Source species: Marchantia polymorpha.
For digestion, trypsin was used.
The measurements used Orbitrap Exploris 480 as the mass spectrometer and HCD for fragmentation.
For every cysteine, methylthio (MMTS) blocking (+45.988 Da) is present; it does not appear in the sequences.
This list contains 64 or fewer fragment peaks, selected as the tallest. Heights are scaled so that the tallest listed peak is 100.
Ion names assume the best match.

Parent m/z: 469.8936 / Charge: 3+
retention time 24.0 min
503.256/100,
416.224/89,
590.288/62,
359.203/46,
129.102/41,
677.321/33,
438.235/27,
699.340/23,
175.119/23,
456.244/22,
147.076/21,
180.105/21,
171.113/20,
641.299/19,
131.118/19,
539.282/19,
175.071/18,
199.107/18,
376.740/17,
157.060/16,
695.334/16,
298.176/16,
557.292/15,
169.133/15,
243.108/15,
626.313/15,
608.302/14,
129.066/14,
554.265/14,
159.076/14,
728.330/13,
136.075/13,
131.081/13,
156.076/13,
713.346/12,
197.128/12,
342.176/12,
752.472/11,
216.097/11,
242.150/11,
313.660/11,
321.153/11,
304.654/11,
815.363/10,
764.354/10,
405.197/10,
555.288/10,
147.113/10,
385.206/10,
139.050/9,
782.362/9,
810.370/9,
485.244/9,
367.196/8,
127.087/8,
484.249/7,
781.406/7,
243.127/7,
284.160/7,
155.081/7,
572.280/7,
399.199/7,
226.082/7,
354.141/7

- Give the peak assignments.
  127.087 -> int(GP-28), 131.081 -> int(SA-28), 147.076 -> int(SS-28), 155.081 -> int(GP), 157.060 -> int(SS-18), 159.076 -> int(SA), 169.133 -> int(PV-28), 171.113 -> a2, 175.071 -> int(SS), 175.119 -> y1, 180.105 -> y3^2, 197.128 -> int(PV), 199.107 -> b2, 243.127 -> y5-18^2, 284.160 -> int(PVS), 298.176 -> b3, 342.176 -> y3-17, 359.203 -> y3, 367.196 -> b4-18, 385.206 -> b4, 399.199 -> y4-17, 416.224 -> y4, 438.235 -> b5-18, 456.244 -> b5, 485.244 -> y5-18, 503.256 -> y5, 539.282 -> b6-18, 557.292 -> b6, 572.280 -> y6-18, 590.288 -> y6, 626.313 -> b7-18, 677.321 -> y7, 713.346 -> b8-18, 764.354 -> y8

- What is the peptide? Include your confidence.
  TPVSATSSSSSGPSR 99%

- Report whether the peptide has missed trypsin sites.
  It has none.